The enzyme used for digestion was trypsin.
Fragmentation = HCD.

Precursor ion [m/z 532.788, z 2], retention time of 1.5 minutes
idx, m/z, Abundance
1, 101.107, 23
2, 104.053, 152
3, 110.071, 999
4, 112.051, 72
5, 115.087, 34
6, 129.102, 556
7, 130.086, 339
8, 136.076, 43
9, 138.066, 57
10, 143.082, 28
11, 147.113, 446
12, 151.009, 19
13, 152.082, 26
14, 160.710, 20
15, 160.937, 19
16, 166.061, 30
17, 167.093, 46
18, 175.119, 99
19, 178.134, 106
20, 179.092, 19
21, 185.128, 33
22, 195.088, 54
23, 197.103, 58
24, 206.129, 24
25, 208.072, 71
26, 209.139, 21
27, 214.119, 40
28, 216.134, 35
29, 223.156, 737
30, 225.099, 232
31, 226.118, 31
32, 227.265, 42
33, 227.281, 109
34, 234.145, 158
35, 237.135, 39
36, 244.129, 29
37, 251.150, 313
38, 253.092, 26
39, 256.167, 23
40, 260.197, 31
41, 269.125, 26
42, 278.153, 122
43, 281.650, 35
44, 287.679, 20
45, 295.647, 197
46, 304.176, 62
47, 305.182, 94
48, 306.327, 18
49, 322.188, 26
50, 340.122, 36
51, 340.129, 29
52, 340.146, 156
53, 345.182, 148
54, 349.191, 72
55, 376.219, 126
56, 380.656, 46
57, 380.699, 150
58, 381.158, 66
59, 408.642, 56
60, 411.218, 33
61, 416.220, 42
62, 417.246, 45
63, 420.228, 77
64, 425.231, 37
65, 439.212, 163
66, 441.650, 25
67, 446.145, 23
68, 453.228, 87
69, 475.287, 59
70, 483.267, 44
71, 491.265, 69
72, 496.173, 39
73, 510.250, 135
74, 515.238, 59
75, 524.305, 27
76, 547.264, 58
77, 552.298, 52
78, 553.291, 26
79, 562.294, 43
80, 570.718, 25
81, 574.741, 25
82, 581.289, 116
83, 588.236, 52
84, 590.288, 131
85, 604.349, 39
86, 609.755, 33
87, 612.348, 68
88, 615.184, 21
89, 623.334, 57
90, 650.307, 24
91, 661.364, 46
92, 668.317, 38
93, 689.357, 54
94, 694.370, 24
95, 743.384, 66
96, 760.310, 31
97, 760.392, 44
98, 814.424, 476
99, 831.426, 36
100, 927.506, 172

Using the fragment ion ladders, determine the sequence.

The uncharged mass of the precursor at m/z 532.788 (2+) is 1063.561 Da.

y series, C-terminal end first, starting from the mass of water plus a proton (19.018):
y1 147.113: +128.095 = K
y2 234.145: +87.032 = S
y3 305.182: +71.037 = A
y4 376.219: +71.037 = A
y5 475.287: +99.068 = V
y6 612.348: +137.061 = H
y7 743.384: +131.036 = M
y8 814.424: +71.040 = A
y9 927.506: +113.082 = L/I
Last y -> MH+ (whole peptide): 137.06 = H

b ladder as read from the N-terminus, with a proton (1.007) as the base:
b2 251.150: +250.143 = perhaps H + L/I (order unknown)
b3 322.188: +71.038 = A
b4 453.228: +131.040 = M
b5 590.288: +137.060 = H
b6 689.357: +99.069 = V
b7 760.392: +71.035 = A
b8 831.426: +71.034 = A
MH+ minus water minus the last b ion: 215.13 = perhaps K + S (order unknown)

Record: peptide HIAMHVAASK, matched; mass 1063.560 Da, calculated. Caveat: nothing in these steps tells L from I.

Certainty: very high, 99%
Marked peaks: H immonium = 110.07 | a2 = 223.16 | y1-18 = 129.10 | y8 = 814.42 | y1 = 147.11 | y1-17 = 130.09 | b2 = 251.15 | b5^2 = 295.65 | y9 = 927.51 | internal AMHV = 439.21 | y2 = 234.15 | internal AMH = 340.15 | M immonium = 104.05 | b7^2 = 380.70 | b6^2 = 345.18 | b5 = 590.29 | y4 = 376.22 | y3 = 305.18 | b4 = 453.23 | y6 = 612.35 | y7 = 743.38 | b3-18 = 304.18 | y5 = 475.29 | b6 = 689.36 | a6 = 661.36 | b7 = 760.39 | a5 = 562.29 | b8^2 = 416.22 | internal HV = 237.14 | a4 = 425.23 | b8 = 831.43 | y2-18 = 216.13 | internal AA-28 = 115.09 | internal IA = 185.13 | internal AA = 143.08 | b3 = 322.19 | K immonium = 101.11 | internal HV-28 = 209.14